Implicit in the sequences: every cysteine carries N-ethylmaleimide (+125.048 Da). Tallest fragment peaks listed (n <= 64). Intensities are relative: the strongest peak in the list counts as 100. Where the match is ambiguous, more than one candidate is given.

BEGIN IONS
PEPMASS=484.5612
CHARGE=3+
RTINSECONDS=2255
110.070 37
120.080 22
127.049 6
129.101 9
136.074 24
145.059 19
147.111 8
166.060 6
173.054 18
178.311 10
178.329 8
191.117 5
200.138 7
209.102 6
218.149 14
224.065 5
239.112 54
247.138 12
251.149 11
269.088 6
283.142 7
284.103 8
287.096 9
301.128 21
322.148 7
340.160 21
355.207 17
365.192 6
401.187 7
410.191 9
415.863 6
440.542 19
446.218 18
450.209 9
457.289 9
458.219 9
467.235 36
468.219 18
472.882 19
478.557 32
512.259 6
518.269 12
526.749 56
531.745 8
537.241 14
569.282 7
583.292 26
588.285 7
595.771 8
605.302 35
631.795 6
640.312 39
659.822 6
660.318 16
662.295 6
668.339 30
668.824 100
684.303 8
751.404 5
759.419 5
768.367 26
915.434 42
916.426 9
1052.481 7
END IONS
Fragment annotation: y1 (147.111), y2 (218.149), y3 (355.207), y4 (518.269), y5 (605.302), y6 (768.367), y7 (915.434), y7(2+) (458.219), y8 (1052.481), y8(2+) (526.749), y9(2+) (583.292), y10(2+) (640.312), y11(2+) (668.824), y11(3+) (446.218), b2 (173.054), b3 (287.096), b5 (537.241), b6 (684.303), y1-H2O (129.101), y2-H2O (200.138), y5-NH3 (588.285), y10-NH3(2+) (631.795), y11-H2O(2+) (659.822), y11-NH3(2+) (660.318), b3-H2O (269.088), a2 (145.059), precursor-H2O(3+) (478.557), int HA (209.102), int LH (251.149), int YH (301.128), int NLH (365.192), int NLHF (512.259), immonium H (110.070), immonium F (120.080), immonium Y (136.074)
ID: N(+0.98)GNLHFYSYHAK (99%)
Mods: deamidation on N1 | Elemental formula: C67H90N18O19 | Calculated monoisotopic mass: 1450.6630 Da | Precursor mass error: -0.8 ppm | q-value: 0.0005 | Species: Rhodotorula toruloides | Observed mass: 1450.662 Da | Order not shown by the fragments: none

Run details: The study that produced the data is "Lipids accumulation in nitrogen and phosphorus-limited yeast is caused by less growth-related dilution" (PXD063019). The study's record names Yarrowia lipolytica and Rhodotorula toruloides. Conditions of this sample: strain: IFO0880; material: cells; method: label-free data-dependent acquisition, Orbitrap Fusion Lumos. Enzymatic digestion was performed using trypsin. Fragmentation | HCD.